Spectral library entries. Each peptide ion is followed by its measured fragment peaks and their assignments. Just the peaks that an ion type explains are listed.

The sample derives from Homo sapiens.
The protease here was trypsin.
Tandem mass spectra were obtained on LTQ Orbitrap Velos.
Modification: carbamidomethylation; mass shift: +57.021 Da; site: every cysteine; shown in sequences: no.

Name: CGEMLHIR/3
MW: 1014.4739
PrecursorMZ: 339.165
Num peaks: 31
84.0449 28 Imm-E-H2O
86.0970 80 Imm-L/I
102.0553 40 Imm-E
104.0531 65 Imm-M
110.0715 92 Imm-H
112.0875 5 Imm-R-NH3
133.0429 37 a1
158.0925 8 y1-NH3
159.0761 32 internal GE-CO
175.1186 90 y1
187.0709 28 internal GE
190.0644 5 a2
213.1341 74 y3++
218.0587 9 b2
223.1546 23 internal LH-CO
251.1496 33 internal LH
269.6759 24 y4++
271.1760 10 y2-NH3
288.2021 73 y2
318.1118 6 internal GEM
329.0903 5 b3-H2O
335.1954 11 y5++
347.1015 22 b3
364.2335 6 internal LHI
382.1894 10 internal MLH
390.7122 20 y6-H2O++
408.2351 14 y3-NH3
425.2607 100 y3
521.3181 4 y4-NH3
538.3451 52 y4
669.3858 25 y5
Est. probability: 99%

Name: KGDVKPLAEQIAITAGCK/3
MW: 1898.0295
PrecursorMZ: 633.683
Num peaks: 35
133.0422 14 Imm-C(cam)
147.1130 29 y1
157.1327 15 internal LA-CO
169.0964 6 b2-NH3
173.0913 15 internal TA
183.1492 33 internal PL-CO
185.1275 13 internal LA
201.0865 6 internal AE
211.1443 21 internal PL
240.0970 11 internal EQ-H2O
258.1078 13 internal EQ
268.1648 13 internal AIT-H2O
282.1805 17 internal PLA
283.1405 12 b3-H2O
284.1236 14 b3-NH3
286.1743 9 internal AIT
301.1492 21 b3
307.1434 40 y2
313.1862 10 b6++
329.1467 9 internal AEQ
364.1647 71 y3
372.2239 12 a4
400.2192 23 b4
411.2238 17 internal PLAE
435.2018 50 y4
461.2509 12 b9-NH3++
511.2880 6 b5-NH3
525.2855 15 b10-NH3++
528.3163 32 b5
536.2498 100 y5
649.3326 45 y6
720.3710 83 y7
738.4513 12 b7
833.4500 31 y8
1066.5864 13 b10
Est. probability: 99%